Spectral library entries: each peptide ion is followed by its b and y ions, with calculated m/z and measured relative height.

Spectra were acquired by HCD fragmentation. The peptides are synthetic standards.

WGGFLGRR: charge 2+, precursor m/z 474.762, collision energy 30
175.119;100.0% (y(1))
244.108;25.0% (b(2))
251.166;8.0% (y(4)^2)
301.130;27.0% (b(3))
324.701;8.0% (y(5)^2)
353.211;32.0% (y(6)^2)
381.722;57.0% (y(7)^2)
388.242;20.0% (y(3))
448.198;8.0% (b(4))
501.326;19.0% (y(4))
561.282;4.0% (b(5))
648.394;3.0% (y(5))
705.415;18.0% (y(6))
762.437;63.0% (y(7))
774.405;40.0% (b(7))

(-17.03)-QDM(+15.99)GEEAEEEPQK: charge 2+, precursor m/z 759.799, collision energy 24
147.113;17.0% (y(1))
275.171;1.0% (y(2))
372.224;99.0% (y(3))
374.102;96.0% (b(3))
431.123;37.0% (b(4))
501.267;32.0% (y(4))
560.166;71.0% (b(5))
630.309;32.0% (y(5))
646.769;13.0% (y(11)^2)
689.208;50.0% (b(6))
759.352;100.0% (y(6))
830.389;69.0% (y(7))
889.288;12.0% (b(8))
959.432;67.0% (y(8))
1018.331;5.0% (b(9))
1088.474;10.0% (y(9))
1145.496;25.0% (y(10))
1147.373;3.0% (b(10))

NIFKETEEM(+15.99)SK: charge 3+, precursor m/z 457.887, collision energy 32
147.113;34.0% (y(1))
228.134;24.0% (b(2))
234.145;40.0% (y(2))
370.660;2.0% (y(6)^2)
375.203;3.0% (b(3))
381.180;39.0% (y(3))
499.229;94.0% (y(8)^2)
510.223;73.0% (y(4))
572.763;94.0% (y(9)^2)
629.305;10.0% (y(10)^2)
632.340;4.0% (b(5))
639.265;33.0% (y(5))
740.313;54.0% (y(6))
869.356;100.0% (y(7))
997.451;8.0% (y(8))

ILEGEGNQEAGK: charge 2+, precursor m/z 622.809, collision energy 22
147.113;2.0% (y(1))
204.134;13.0% (y(2))
227.175;68.0% (b(2))
275.171;9.0% (y(3))
356.218;21.0% (b(3))
404.214;5.0% (y(4))
413.239;4.0% (b(4))
509.725;45.0% (y(10)^2)
532.273;3.0% (y(5))
542.282;10.0% (b(5))
566.267;29.0% (y(11)^2)
599.304;1.0% (b(6))
646.315;5.0% (y(6))
703.337;30.0% (y(7))
832.380;10.0% (y(8))
841.405;2.0% (b(8))
889.401;53.0% (y(9))
970.448;4.0% (b(9))
1018.444;100.0% (y(10))
1041.485;5.0% (b(10))
1098.506;2.0% (b(11))
1131.528;8.0% (y(11))

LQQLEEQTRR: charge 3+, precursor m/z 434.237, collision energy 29
175.119;9.0% (y(1))
242.150;16.0% (b(2))
280.667;4.0% (y(4)^2)
345.188;10.0% (y(5)^2)
370.208;2.0% (b(3))
409.709;14.0% (y(6)^2)
466.251;32.0% (y(7)^2)
530.281;100.0% (y(8)^2)
560.326;1.0% (y(4))
594.310;46.0% (y(9)^2)
689.369;2.0% (y(5))
818.411;1.0% (y(6))

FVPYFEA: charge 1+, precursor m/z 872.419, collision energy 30
219.098;11.0% (y(2))
247.144;14.0% (b(2))
366.166;53.0% (y(3))
507.260;5.0% (b(4))
529.229;8.0% (y(4))
626.282;100.0% (y(5))

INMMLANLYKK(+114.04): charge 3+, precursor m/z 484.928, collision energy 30
228.134;100.0% (b(2))
261.156;33.0% (y(1))
333.203;4.0% (y(4)^2)
359.175;34.0% (b(3))
389.251;47.0% (y(2))
482.285;6.0% (y(7)^2)
490.215;23.0% (b(4))
547.805;7.0% (y(8)^2)
552.314;86.0% (y(3))
603.299;10.0% (b(5))
613.325;9.0% (y(9)^2)
665.398;39.0% (y(4))
674.336;7.0% (b(6))
779.441;53.0% (y(5))
788.379;8.0% (b(7))
850.478;64.0% (y(6))
963.562;39.0% (y(7))
1094.603;14.0% (y(8))

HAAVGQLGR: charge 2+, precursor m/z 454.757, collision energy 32
175.119;13.0% (y(1))
209.103;71.0% (b(2))
232.140;2.0% (y(2))
280.140;12.0% (b(3))
345.224;2.0% (y(3))
379.209;5.0% (b(4))
473.283;2.0% (y(4))
530.305;25.0% (y(5))
564.289;3.0% (b(6))
629.373;27.0% (y(6))
700.410;100.0% (y(7))
771.447;88.0% (y(8))

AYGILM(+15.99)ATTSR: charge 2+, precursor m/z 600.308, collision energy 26
175.119;2.0% (y(1))
235.108;24.0% (b(2))
262.151;4.0% (y(2))
292.129;45.0% (b(3))
341.663;2.0% (y(6)^2)
363.199;9.0% (y(3))
398.205;21.0% (y(7)^2)
405.213;23.0% (b(4))
454.747;6.0% (y(8)^2)
464.246;14.0% (y(4))
483.258;21.0% (y(9)^2)
518.297;7.0% (b(5))
535.283;28.0% (y(5))
564.790;20.0% (y(10)^2)
665.333;4.0% (b(6))
682.319;53.0% (y(6))
736.370;2.0% (b(7))
795.403;100.0% (y(7))
837.417;1.0% (b(8))
908.487;8.0% (y(8))
965.508;63.0% (y(9))

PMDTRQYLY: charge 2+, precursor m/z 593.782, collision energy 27
182.081;27.0% (y(1))
229.101;19.0% (b(2))
295.165;17.0% (y(2))
301.142;1.0% (b(5)^2)
344.127;13.0% (b(3))
365.171;15.0% (b(6)^2)
445.175;1.0% (b(4))
446.703;100.0% (b(7)^2)
458.229;1.0% (y(3))
503.245;64.0% (b(8)^2)
601.276;6.0% (b(5))
729.335;14.0% (b(6))
742.388;4.0% (y(5))
843.436;27.0% (y(6))
892.398;48.0% (b(7))
958.463;75.0% (y(7))
1005.482;28.0% (b(8))
1089.503;45.0% (y(8))